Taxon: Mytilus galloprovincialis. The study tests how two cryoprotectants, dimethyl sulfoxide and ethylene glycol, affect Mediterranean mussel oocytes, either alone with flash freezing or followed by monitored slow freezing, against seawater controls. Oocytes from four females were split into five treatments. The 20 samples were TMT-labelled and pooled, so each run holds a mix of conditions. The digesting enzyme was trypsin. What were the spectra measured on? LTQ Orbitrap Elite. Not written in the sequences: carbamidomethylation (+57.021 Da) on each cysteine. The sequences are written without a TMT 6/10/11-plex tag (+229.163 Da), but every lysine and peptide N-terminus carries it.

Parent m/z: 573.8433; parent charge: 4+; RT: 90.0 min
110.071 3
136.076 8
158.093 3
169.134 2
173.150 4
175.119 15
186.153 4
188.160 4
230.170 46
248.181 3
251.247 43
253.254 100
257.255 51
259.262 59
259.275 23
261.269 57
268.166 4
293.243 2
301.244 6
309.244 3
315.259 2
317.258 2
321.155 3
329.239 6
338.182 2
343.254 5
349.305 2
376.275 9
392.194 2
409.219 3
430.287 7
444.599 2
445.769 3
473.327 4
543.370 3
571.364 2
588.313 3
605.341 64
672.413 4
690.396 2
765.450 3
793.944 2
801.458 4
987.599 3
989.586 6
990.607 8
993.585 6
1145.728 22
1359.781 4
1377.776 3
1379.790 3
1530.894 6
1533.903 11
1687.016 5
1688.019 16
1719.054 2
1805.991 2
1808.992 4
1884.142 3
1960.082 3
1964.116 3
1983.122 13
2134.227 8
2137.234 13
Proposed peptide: VTLEEGKKDPVAYR
Confidence: 99%
Chemical formula: C95[13C]12H177N22[15N]3O29
Theoretical neutral mass: 2291.3458 Da
Mass error: -0.7 ppm
Bond coverage: 9 of 13
Species: Mytilus galloprovincialis
Marked peaks:
- imm Y, 136.08
- y1-NH3, 158.09
- y1, 175.12
- whole tag, 230.17
- internal PVA, 268.17
- a1, 301.24
- y2-NH3, 321.16
- b1, 329.24
- y2, 338.18
- y3-NH3, 392.19
- y3, 409.22
- b2, 430.29
- b3, 543.37
- y5-NH3, 588.31
- y5, 605.34
- b4, 672.41
- b5, 801.46
- b9, 1688.02
- b11, 1884.14
- y13, 1964.12